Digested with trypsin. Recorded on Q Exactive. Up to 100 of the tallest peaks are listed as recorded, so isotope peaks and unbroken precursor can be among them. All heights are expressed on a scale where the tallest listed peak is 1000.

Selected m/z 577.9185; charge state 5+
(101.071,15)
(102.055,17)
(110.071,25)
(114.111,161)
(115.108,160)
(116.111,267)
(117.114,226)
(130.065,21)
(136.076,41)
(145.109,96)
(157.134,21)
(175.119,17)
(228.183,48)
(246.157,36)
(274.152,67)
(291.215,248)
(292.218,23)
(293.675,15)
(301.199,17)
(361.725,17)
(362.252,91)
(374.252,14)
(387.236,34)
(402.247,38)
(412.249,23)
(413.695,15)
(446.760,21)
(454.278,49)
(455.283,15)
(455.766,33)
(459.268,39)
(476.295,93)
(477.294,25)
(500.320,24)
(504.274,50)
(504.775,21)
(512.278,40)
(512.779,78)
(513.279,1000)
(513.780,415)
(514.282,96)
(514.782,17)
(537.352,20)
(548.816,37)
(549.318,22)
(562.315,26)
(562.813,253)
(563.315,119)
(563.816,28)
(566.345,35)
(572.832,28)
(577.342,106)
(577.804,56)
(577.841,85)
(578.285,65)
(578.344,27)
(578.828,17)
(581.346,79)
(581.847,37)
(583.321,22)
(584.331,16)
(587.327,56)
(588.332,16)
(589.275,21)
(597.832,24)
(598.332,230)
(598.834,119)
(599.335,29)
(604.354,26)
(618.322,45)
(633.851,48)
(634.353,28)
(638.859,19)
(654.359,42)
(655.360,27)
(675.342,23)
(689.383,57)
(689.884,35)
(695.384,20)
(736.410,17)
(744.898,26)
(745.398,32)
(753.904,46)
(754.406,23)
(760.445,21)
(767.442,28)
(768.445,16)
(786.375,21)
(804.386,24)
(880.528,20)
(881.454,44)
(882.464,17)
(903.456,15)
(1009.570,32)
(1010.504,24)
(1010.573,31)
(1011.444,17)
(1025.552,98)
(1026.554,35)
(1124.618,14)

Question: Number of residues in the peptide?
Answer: Number of residues: 22.

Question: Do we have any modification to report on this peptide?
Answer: Yes. Present: an iTRAQ 4-plex tag on the N-terminus, an iTRAQ 4-plex tag on K2, an iTRAQ 4-plex tag on K15 and an iTRAQ 4-plex tag on K22.

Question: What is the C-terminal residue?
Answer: Lysine (K).

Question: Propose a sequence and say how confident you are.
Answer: {"(+144.10)-GK(+144.10)FTTSDVAAIETDK(+144.10)EGVQNAK(+144.10)": 0.99}

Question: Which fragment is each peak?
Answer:
b7++: 513.279
b7++ 13C: 513.780
reporter ion: 116.111
b8++: 562.813
y1+: 291.215
b9++: 598.332
reporter ion: 117.114
reporter ion: 114.111
reporter ion: 115.108
b9++ 13C: 598.834
b8++ 13C: 563.315
b7+: 1025.552
cleaved tag: 145.109
b7++ 13C2: 514.282
y3+: 476.295
y2+: 362.252
y8++: 581.346
y10++: 689.383
y4-NH3+: 587.327
b7-H2O++: 504.274
b10++: 633.851
y11++: 753.904
int ETDK(+144.10): 618.322
y3-NH3+: 459.268
int K(+144.10)E: 402.247
y8++ 13C: 581.847
y10++ 13C: 689.884
b7+ 13C: 1026.554
b6++: 455.766
y11-NH3++: 745.398
b9++ 13C2: 599.335
b8++ 13C2: 563.816
b10++ 13C: 634.353
y8-NH3++: 572.832
y4+: 604.354
y11-H2O++: 744.898
y3+ 13C: 477.294
y1+ 13C: 292.218
b5++: 412.249
y11++ 13C: 754.406
b7-H2O++ 13C: 504.775
y6+: 760.445
b6-H2O++: 446.760
y9++: 638.859
E immonium: 102.055
b7++ 13C3: 514.782
b4++: 361.725
y4-NH3+ 13C: 588.332
Q immonium: 101.071
int K(+144.10)E-CO: 374.252
b8+: 1124.618

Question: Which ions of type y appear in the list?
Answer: y1, y2, y3, y4, y6, y8, y9, y10 and y11.

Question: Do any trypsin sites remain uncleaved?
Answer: 2 altogether: after K2 and K15.

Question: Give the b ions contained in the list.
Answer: b4, b5, b6, b7, b8, b9 and b10.

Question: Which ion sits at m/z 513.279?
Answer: Identity of m/z 513.279: b7++ - the first 7 residues (GKFTTSD), charge 2+.